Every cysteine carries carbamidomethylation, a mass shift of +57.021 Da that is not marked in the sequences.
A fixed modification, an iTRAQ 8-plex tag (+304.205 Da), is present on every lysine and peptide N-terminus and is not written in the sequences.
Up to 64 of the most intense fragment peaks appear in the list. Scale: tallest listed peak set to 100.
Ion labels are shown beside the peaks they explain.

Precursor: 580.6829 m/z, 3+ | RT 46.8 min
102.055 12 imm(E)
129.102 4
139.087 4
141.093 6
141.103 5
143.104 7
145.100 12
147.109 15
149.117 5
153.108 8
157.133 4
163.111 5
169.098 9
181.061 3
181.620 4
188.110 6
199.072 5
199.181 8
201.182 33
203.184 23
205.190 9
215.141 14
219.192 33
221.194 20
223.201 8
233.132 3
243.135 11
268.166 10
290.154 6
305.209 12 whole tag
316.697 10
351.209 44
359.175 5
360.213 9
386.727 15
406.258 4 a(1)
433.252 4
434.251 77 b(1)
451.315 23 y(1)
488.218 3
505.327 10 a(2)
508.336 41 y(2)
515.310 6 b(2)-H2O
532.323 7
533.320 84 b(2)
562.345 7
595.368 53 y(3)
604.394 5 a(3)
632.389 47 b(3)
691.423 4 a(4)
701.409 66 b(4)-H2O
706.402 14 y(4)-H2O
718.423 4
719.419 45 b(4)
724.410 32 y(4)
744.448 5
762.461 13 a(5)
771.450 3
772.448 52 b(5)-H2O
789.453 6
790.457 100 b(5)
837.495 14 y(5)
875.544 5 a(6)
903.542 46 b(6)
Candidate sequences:
  EVVSAIIESGK	confident
Theoretical neutral mass: 1739.0290 Da; Precursor error: -1.2 ppm; Matched intensity: 65%; Bonds covered: 10 of 10; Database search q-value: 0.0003

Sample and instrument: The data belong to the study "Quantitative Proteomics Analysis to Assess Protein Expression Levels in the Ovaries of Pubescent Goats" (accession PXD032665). The sample was sourced from Capra hircus. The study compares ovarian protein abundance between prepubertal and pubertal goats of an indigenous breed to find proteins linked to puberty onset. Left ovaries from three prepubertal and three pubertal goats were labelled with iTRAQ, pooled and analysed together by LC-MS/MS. Protein digestion was performed with trypsin. Instrument: Q Exactive HF.